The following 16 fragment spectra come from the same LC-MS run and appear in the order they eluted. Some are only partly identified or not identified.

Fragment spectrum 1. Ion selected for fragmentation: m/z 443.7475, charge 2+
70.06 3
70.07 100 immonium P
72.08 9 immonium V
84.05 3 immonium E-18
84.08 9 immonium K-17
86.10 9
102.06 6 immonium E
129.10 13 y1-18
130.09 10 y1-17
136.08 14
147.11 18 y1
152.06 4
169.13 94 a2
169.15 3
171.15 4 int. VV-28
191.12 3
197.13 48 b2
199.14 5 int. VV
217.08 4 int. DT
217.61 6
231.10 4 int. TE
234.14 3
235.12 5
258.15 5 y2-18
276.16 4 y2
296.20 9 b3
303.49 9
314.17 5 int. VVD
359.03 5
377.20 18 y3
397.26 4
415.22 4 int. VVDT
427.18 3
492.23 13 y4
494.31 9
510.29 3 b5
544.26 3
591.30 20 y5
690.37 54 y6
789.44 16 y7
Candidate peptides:
1. PVVVDTEK	0.99

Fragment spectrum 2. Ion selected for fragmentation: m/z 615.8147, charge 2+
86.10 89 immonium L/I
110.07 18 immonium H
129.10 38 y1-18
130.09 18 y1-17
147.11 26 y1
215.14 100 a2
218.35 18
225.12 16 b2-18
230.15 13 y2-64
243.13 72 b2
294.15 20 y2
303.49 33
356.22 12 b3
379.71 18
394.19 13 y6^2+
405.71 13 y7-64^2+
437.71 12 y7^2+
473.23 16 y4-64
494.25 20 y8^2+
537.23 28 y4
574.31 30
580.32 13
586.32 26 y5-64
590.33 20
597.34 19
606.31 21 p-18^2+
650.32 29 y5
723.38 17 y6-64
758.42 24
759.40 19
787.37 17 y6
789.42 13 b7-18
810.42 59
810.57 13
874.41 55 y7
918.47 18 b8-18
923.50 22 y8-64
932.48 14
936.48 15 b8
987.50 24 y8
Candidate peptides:
1. ELISHLNEM[+15.9949]K with an M+1 precursor	0.99

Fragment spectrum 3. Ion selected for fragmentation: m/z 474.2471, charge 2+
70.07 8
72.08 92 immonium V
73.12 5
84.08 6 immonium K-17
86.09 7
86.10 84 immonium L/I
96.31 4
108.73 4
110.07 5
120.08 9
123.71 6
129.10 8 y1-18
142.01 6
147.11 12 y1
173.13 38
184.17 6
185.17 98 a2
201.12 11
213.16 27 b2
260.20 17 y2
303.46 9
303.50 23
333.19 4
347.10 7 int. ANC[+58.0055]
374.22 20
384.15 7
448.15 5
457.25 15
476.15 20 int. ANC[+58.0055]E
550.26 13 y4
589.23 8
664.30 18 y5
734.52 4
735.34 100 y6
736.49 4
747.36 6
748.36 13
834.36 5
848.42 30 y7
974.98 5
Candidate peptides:
1. VLANC[+58.0055]EIK	0.90

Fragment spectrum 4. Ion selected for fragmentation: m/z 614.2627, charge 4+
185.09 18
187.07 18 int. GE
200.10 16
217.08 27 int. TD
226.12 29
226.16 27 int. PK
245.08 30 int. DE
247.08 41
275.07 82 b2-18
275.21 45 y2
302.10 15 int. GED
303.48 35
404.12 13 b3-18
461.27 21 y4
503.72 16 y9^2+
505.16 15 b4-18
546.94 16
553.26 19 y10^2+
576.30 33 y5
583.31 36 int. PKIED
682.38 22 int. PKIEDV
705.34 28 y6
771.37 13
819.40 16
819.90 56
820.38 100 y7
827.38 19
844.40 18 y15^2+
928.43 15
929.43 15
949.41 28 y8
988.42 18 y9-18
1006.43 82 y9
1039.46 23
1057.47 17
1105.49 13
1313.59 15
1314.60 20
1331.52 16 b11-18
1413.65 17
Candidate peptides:
1. EM[+31.9898]ETDEPKIEDVGEDEDADKK	0.90

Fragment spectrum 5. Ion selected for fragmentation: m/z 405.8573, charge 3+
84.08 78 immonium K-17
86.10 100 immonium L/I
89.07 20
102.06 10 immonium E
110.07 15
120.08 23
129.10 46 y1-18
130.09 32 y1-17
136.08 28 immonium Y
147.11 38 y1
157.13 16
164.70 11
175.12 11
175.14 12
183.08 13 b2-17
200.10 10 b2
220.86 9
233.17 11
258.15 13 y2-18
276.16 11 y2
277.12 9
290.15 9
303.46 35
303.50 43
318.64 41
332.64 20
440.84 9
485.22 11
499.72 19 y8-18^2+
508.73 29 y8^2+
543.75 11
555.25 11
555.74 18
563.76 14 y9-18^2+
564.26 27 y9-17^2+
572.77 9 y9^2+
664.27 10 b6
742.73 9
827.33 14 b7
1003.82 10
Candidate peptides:
1. AQLSPEYLEK and a calcium ion in place of two protons (+37.947 Da), position not fixed by the fragments	0.90

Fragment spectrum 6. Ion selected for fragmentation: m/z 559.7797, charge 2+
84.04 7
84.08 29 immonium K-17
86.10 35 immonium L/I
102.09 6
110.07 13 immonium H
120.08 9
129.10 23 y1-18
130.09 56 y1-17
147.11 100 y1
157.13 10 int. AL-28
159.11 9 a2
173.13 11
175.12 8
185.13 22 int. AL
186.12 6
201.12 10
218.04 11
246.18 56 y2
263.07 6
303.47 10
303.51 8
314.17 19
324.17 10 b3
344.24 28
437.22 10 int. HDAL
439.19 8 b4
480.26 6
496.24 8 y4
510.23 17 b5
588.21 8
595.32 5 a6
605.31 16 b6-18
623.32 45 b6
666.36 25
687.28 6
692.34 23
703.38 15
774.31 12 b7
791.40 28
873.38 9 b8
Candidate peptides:
1. SVHDALC[+47.9847]VVK	0.40
2. none of these	0.60

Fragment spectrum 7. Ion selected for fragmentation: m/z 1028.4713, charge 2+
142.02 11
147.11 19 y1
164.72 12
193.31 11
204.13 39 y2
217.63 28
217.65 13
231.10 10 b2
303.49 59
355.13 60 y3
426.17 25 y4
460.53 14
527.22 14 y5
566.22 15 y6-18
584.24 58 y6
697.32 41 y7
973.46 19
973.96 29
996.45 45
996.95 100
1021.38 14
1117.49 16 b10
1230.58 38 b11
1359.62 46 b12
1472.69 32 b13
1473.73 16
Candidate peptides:
1. TEVQHYSGTNIELGTAC[+47.9847]GK	0.40
2. none of these	0.60

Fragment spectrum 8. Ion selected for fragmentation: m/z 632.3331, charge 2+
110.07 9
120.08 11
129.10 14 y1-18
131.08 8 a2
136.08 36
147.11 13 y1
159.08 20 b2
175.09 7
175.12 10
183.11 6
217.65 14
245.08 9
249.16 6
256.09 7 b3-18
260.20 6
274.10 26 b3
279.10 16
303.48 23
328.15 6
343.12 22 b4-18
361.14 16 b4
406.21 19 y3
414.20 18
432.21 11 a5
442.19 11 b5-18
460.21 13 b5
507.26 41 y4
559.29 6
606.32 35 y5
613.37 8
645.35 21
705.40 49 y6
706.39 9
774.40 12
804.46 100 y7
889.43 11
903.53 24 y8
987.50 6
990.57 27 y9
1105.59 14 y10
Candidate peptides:
1. TGDSVVVVTGW[+15.9949]K	0.75
2. none of these	0.25

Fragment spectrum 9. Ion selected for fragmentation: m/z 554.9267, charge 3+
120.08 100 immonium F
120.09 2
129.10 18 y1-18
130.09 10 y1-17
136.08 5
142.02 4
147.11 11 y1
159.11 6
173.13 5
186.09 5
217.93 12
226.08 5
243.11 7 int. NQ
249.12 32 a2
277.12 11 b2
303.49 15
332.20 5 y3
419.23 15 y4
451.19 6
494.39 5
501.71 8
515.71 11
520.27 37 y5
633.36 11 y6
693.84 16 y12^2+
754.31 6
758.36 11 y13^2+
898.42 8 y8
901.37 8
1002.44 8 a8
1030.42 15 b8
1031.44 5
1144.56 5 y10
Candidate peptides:
1. FENQFVNEITSGQK with a sodium ion in place of a proton (+21.982 Da) (unlocalised)	0.90

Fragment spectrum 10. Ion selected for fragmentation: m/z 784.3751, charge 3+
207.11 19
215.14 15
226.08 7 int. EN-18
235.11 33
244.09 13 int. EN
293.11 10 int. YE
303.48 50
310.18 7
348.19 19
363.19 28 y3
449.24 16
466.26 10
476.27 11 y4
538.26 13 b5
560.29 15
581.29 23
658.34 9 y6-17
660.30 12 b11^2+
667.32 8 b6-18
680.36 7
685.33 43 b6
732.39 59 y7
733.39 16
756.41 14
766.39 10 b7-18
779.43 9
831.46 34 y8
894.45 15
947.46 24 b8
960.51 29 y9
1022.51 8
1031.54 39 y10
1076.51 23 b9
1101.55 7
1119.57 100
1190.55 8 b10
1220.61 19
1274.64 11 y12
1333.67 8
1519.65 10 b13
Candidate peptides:
1. HLDTAFVYENEAEVGQAISEK with an M+1 precursor	0.90

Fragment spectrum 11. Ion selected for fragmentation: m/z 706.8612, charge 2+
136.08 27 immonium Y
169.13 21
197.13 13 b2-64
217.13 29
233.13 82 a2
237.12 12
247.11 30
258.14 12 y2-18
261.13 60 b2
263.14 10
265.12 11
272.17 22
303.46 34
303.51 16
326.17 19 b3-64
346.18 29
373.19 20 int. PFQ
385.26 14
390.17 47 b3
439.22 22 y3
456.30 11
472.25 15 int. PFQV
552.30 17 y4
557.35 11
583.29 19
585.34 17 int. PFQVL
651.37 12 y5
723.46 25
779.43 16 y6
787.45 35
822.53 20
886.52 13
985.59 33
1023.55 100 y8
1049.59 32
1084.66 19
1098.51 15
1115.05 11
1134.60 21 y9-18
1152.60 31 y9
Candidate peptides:
1. M[+15.9949]IEPFQVLYEK	0.99

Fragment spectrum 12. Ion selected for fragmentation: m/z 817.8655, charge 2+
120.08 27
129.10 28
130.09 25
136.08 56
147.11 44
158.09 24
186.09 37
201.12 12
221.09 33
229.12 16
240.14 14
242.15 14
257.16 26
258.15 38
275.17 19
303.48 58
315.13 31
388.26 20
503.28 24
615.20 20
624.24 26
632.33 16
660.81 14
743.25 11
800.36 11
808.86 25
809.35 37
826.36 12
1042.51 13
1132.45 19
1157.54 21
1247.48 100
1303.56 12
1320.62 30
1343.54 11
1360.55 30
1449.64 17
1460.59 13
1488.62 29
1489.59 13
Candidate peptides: unknown

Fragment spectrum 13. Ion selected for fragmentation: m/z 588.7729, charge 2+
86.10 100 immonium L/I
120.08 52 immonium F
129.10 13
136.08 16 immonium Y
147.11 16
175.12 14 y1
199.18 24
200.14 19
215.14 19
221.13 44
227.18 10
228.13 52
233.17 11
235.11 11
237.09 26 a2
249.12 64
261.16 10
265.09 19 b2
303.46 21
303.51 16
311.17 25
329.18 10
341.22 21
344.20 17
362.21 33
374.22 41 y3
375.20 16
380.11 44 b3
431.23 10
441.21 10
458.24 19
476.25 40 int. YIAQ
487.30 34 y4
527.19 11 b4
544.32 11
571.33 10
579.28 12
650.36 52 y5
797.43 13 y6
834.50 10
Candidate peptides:
1. C[+47.9847]IDFYIAQR	0.40
2. none of these	0.60

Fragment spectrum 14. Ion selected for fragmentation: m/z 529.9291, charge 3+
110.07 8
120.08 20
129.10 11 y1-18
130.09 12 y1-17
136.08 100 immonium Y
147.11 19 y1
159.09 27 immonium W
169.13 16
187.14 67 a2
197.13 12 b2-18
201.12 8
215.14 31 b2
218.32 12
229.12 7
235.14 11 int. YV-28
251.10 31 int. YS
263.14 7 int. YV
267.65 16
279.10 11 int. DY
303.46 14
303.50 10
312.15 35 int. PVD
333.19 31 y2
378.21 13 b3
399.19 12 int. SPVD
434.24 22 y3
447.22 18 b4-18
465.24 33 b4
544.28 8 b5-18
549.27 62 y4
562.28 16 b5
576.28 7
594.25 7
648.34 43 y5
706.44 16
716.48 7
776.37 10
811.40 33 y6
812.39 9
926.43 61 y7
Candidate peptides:
1. TLYSPVDYVDTWK with an M+1 precursor	0.99

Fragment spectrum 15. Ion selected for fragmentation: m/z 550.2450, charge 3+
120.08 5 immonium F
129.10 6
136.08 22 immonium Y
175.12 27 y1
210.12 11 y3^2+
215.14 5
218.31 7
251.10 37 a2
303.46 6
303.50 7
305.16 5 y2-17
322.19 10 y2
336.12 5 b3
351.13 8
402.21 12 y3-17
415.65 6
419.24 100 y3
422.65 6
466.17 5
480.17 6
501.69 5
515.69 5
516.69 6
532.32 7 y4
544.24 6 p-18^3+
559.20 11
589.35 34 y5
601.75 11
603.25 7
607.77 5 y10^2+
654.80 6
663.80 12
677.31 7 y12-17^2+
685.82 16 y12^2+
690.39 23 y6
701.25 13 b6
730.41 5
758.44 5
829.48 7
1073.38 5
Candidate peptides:
1. DYGVLDEETGIPFR with a calcium ion in place of two protons (+37.947 Da); the site is not settled	0.90

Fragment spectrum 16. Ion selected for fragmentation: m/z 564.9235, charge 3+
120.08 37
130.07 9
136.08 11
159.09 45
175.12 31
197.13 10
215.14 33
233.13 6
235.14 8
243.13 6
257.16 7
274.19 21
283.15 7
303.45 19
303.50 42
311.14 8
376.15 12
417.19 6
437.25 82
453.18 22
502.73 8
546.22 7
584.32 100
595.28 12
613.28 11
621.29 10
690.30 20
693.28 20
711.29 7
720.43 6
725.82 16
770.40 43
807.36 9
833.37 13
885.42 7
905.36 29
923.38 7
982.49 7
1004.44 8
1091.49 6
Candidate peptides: not identified

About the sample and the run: The analysed material came from Drosophila melanogaster. The sample: material: cultured cells; medium: Schneider's Drosophila medium; time: 48 h. Cleaved with trypsin. MS/MS on Q Exactive HF, fragmentation by HCD.